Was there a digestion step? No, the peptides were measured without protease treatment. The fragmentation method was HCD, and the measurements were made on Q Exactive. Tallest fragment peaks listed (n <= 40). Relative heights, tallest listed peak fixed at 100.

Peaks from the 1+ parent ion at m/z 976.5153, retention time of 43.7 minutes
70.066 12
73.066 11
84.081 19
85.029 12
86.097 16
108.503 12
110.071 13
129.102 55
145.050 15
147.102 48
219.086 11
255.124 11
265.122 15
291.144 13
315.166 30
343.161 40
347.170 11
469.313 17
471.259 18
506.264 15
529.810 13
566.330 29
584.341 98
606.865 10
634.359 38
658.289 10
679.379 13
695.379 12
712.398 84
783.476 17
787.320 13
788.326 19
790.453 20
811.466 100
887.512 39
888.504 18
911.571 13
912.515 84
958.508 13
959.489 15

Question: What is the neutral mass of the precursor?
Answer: 975.508 Da, i.e. (m/z − 1.00728) × 1.

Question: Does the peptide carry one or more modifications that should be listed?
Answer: Yes. Modification list: oxidation on M9.

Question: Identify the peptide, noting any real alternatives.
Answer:
#1 GEGVKLQVM[Oxidation] | near certain

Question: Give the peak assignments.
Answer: 811.466 [b8]; 584.341 [b6]; 712.398 [b7]; 912.515 [precursor-64]; 343.161 [b4]; 634.359 [y5]; 315.166 [a4]; 566.330 [b6-18]; 790.453 [y7]; 84.081 [imm K-17]; 471.259 [b5]; 469.313 [int(VKLQ)]; 783.476 [a8]; 86.097 [imm L/I]; 265.122 [y2]; 506.264 [y4]; 959.489 [precursor-17]; 958.508 [precursor-18]; 695.379 [b7-17]